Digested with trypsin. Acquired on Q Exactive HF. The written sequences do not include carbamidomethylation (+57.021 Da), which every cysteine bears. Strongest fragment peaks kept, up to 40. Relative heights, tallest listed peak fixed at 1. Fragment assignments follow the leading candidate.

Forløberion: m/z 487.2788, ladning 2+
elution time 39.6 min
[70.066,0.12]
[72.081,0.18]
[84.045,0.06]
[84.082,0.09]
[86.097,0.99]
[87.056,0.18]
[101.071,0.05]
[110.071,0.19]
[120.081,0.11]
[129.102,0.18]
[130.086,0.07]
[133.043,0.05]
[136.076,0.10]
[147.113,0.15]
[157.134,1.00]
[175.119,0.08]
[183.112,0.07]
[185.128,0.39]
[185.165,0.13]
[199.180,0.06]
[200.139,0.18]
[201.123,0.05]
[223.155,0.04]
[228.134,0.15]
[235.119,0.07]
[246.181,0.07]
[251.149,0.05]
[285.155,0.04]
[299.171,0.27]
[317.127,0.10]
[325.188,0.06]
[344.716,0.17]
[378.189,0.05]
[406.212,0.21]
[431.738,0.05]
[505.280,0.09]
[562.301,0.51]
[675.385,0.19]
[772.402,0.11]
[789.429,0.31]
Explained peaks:
V immonium	72.081
K-NH3 immonium	84.082
L/I immonium	86.097
N immonium	87.056
y_1-H2O+	129.102
y_1-NH3+	130.086
C(cam) immonium	133.043
y_1+	147.113
a_2+	157.134
b_2+	185.128
internal LN-CO	200.139
internal LN	228.134
y_2+	246.181
internal NLG	285.155
b_3+	299.171
internal GVC	317.127
y_3+	406.212
y_4+	505.280
y_5+	562.301
y_6+	675.385
y_7-NH3+	772.402
y_7+	789.429
Candidate: ALNLGVCVK
Confidence: secure, 99%
Competing matches: none close
Modifications: only the fixed ones; Calculated monoisotopic mass: 972.5426 Da; Cleavages seen: 7 of 8; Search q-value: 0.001; Measured neutral mass: 972.543 Da; Stretches of unproven order: A1-L2